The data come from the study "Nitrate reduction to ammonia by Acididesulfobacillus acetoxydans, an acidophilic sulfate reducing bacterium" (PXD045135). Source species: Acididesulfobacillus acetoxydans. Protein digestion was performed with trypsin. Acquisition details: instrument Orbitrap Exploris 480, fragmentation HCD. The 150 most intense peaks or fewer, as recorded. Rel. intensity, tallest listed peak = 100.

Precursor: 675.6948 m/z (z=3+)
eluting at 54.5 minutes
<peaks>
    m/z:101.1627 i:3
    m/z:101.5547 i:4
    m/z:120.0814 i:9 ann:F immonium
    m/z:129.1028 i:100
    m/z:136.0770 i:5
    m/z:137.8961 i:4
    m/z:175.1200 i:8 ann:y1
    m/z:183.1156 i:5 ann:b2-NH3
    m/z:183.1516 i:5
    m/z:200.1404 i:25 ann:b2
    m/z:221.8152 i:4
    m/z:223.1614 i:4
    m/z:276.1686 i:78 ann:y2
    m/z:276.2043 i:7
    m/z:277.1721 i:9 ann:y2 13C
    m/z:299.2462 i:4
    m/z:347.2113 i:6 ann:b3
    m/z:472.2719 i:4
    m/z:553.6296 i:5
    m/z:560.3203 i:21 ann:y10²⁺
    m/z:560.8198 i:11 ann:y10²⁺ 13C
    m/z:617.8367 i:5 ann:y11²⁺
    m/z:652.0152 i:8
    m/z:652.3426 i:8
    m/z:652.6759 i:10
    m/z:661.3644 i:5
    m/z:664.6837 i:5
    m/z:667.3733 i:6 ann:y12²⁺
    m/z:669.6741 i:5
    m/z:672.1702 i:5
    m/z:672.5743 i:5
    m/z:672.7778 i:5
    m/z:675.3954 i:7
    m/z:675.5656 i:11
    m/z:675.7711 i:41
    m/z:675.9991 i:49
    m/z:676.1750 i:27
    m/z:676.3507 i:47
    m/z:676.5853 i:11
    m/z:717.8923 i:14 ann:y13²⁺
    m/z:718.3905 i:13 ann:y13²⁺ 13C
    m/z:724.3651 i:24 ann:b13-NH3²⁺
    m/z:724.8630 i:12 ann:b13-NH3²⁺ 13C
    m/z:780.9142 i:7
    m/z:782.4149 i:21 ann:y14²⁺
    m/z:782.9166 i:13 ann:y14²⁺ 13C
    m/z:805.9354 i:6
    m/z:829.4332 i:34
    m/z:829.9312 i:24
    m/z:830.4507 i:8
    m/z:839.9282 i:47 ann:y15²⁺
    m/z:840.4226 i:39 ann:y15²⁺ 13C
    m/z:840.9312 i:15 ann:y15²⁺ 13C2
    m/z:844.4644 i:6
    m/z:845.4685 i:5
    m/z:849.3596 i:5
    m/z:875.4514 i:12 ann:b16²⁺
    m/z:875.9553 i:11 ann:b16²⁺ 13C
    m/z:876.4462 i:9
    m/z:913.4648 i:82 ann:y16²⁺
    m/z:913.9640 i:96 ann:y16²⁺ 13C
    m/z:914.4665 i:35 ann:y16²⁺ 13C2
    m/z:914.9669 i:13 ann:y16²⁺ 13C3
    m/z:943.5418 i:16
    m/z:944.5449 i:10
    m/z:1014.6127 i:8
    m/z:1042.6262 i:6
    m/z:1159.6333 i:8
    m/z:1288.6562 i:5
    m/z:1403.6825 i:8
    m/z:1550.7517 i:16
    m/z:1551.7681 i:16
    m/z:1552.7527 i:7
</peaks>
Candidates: {"AKFDETVDAAFRLGIDTR": "90%"}
Calculated monoisotopic mass: 2024.0327 Da; Precursor mass error: +14.7 ppm; Bonds covered: 9 of 17; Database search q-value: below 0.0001; Source protein: Large ribosomal subunit protein uL1 (rplA, A0A8S0X3I8); Neutral mass: 2024.063 Da; Residues the ladder does not order: A1-K2, A9-D16